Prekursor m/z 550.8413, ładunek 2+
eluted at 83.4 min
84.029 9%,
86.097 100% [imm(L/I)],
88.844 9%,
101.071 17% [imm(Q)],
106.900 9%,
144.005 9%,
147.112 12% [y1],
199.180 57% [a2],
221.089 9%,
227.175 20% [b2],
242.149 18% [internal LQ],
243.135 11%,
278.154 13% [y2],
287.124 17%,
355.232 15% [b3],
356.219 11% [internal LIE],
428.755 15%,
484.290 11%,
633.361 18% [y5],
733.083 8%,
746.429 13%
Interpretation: ILQLIELMK
Conf.: about even
Lower-ranked matches: LLQLIELMK - about even
Observed mass: 1099.668 Da

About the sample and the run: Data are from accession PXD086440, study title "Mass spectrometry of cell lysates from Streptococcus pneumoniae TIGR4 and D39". Organisms in this study: Streptococcus pneumoniae TIGR4 and Streptococcus pneumoniae D39. Recorded for this sample: strain: TIGR4; genotype: wild type; material: cell lysate; extract: size-exclusion fractions 4-5, >10 kDa, SDS-PAGE band. Protease: trypsin. The instrument was Q Exactive HF.